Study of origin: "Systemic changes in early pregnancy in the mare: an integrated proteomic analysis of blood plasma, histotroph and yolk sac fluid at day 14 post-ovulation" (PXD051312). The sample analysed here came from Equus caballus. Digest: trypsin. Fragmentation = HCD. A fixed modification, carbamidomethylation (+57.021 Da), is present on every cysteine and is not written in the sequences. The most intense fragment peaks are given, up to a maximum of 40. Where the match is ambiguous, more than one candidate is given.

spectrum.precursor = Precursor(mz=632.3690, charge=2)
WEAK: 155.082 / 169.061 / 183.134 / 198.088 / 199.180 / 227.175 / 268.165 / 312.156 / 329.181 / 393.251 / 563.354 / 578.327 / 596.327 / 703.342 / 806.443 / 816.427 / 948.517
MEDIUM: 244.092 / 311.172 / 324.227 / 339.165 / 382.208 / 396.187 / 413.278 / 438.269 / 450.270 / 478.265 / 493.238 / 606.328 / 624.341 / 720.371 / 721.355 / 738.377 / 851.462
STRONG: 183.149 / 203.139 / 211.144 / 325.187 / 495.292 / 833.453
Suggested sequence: EGGLGPLNIPLLA
ID confidence: 0.99
Mods: none | Theoretical neutral mass: 1262.7234 Da | Precursor error: +0.0 ppm | Intensity explained: 83% | Cleavages seen: 6 of 12 | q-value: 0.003 | Order not fixed by the main ion series: E1-G3, L4-L7, L12-A13
What each peak is:
203.139	y2
413.278	y4
244.092	b3
624.341	b7
738.377	b8
851.462	b9
948.517	b10
169.061	b2-H2O
339.165	b4-H2O
396.187	b5-H2O
493.238	b6-H2O
606.328	b7-H2O
720.371	b8-H2O
721.355	b8-NH3
833.453	b9-H2O
155.082	int(GP)
183.149	int(PL-CO)
199.180	int(LL-CO)
211.144	int(PL)
227.175	int(LL)
268.165	int(LGP)
324.227	int(IPL)
325.187	int(PLN)
382.208	int(GPLN)
438.269	int(PLNI)